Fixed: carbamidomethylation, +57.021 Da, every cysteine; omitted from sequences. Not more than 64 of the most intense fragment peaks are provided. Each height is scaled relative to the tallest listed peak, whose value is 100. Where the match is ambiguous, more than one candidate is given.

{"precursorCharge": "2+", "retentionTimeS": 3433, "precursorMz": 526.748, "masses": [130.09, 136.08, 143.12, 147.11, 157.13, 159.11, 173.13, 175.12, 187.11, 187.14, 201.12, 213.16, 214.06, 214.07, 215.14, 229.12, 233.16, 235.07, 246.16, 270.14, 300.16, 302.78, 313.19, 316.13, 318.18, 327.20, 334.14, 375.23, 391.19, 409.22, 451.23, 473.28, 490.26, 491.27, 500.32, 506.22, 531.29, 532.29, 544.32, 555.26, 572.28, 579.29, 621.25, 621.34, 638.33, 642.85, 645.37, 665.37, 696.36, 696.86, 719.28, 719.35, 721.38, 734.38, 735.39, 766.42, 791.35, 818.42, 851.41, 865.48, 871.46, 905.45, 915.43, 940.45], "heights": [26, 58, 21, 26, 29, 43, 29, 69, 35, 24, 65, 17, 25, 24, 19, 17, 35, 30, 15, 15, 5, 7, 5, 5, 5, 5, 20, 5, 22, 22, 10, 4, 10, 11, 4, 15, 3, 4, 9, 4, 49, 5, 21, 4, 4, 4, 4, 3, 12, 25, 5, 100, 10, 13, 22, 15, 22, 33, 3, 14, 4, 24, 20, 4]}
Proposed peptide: M(ox)SVFYFSR [99%]
Modifications: oxidation on M1
Monoisotopic mass: 1051.4797 Da
Share of listed intensity explained: 37%
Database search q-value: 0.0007
Measured neutral mass: 1051.481 Da
Ion assignments: 175.12: y1 | 409.22: y3 | 572.28: y4 | 719.35: y5 | 818.42: y6 | 905.45: y7 | 235.07: b2 | 334.14: b3 | 791.35: b6 | 555.26: y4-NH3 | 270.14: b3-CH4SO | 316.13: b3-H2O | 136.08: Y immonium

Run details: Proteolysis was carried out with trypsin. What were the spectra measured on? Q Exactive.